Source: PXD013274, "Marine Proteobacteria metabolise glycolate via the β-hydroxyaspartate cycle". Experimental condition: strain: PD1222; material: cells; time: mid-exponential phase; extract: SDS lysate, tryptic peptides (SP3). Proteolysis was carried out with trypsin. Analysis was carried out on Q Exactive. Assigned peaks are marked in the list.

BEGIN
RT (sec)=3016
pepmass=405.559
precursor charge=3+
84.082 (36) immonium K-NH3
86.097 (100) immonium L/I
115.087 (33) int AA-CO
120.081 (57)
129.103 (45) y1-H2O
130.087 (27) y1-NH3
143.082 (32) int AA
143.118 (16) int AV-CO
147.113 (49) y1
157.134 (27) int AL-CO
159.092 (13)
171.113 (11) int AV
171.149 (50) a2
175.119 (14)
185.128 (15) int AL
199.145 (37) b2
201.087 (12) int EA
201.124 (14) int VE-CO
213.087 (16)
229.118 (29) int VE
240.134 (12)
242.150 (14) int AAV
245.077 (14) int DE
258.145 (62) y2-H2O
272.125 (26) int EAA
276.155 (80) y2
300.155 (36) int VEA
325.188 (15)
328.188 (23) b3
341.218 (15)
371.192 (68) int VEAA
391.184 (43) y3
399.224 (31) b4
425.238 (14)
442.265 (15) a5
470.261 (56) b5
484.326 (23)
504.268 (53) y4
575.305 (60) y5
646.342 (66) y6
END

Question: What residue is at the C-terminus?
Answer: Lysine (K).

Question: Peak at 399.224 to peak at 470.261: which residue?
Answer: Between the peaks lies a gap of 71.037, matching alanine (A), for which the residue mass is 71.037.

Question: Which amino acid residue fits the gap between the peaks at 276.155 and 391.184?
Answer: The difference is 115.029, which corresponds to aspartate (D), residue mass 115.027.

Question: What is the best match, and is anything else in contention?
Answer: VVEAAVAALDEK - almost certain

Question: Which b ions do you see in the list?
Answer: b2, b3, b4 and b5.

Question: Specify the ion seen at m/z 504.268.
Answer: The peak at m/z 504.268 is assigned to y4, which represents the last 4 residues (LDEK), charge 1+.

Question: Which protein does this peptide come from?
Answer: Sterol-binding domain protein (Pden_1830, A1B333), residues 4 to 15.

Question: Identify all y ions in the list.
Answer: y1, y2, y3, y4, y5 and y6.